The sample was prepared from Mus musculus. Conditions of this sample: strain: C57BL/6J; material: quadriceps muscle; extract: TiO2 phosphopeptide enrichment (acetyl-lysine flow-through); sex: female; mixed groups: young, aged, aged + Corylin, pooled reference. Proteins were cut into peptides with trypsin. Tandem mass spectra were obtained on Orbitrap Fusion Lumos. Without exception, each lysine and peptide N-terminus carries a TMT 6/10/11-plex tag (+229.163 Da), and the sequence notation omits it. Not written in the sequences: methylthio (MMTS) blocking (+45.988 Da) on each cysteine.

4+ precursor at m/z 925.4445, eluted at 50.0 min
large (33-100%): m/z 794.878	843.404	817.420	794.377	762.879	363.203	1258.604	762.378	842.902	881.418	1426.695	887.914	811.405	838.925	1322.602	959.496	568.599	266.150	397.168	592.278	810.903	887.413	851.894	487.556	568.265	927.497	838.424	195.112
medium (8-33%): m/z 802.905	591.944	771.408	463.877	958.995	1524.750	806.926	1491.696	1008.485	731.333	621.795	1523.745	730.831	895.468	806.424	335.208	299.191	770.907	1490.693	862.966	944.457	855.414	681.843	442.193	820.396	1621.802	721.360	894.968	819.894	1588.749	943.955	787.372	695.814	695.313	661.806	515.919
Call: S(ph)PARPASEHM(ox)AIEALQPPPAPSQEPEVAM(ox)YR (confidence 0.90)
Mods: phosphorylation on S1, oxidation on M10 and oxidation on M29; Formula: C154[13C]4H250N42[15N]O53PS2; Theoretical neutral mass: 3697.7473 Da; Error: +0.4 ppm; Explained intensity: 84%; Backbone bonds with an ion: 14 of 30; Protein: Junctophilin-2 (Jph2, Q9ET78); Observed mass: 3697.749 Da; Residues whose order the peaks leave open: P2-R4, P5-H9, P19-A20, P21-E24, P25-R31
Peak assignments:
- y7, 881.418
- y11, 1322.602
- y11(2+), 661.806
- y13 +PA, 1490.693
- y14(2+) +P, 794.377
- y15(2+) +P, 842.902
- b1 +S(ph), 397.168
- b4 +PAR, 721.360
- b9(2+), 621.795
- b10(2+) +M(ox), 695.313
- b10(3+), 463.877
- b11(2+) +A, 730.831
- b11(3+), 487.556
- b12(2+) +I, 787.372
- b13(2+) +E, 851.894
- b13(3+), 568.265
- b14(2+) +A, 887.413
- b14(3+), 591.944
- b15(2+) +L, 943.955
- y7-CH4SO, 817.420
- y11-CH4SO, 1258.604
- y13-CH4SO, 1426.695
- y14-CH4SO, 1523.745
- y14-CH4SO(2+), 762.378
- y15-CH4SO(2+), 810.903
- b11-H3PO4(2+), 681.843
- b13-H3PO4(2+), 802.905
- b14-H3PO4(2+), 838.424
- b15-H3PO4(2+), 894.968
- b16-H3PO4(2+), 958.995
- internal PPA, 266.150
- internal PPPA, 363.203
- internal PSQE, 442.193
- b13(3+) M+1, 568.599
- b14(3+) M+1, 592.278
- b10(2+) M+1, 695.814
- b11(2+) M+1, 731.333
- y14-CH4SO(2+) M+1, 762.879
- y14(2+) M+1, 794.878
- y15-CH4SO(2+) M+1, 811.405
- b14-H3PO4(2+) M+1, 838.925
- y15(2+) M+1, 843.404
- b14(2+) M+1, 887.914
- b15-H3PO4(2+) M+1, 895.468
- b15(2+) M+1, 944.457
- b16-H3PO4(2+) M+1, 959.496
- y13 M+1, 1491.696
- y14-CH4SO M+1, 1524.750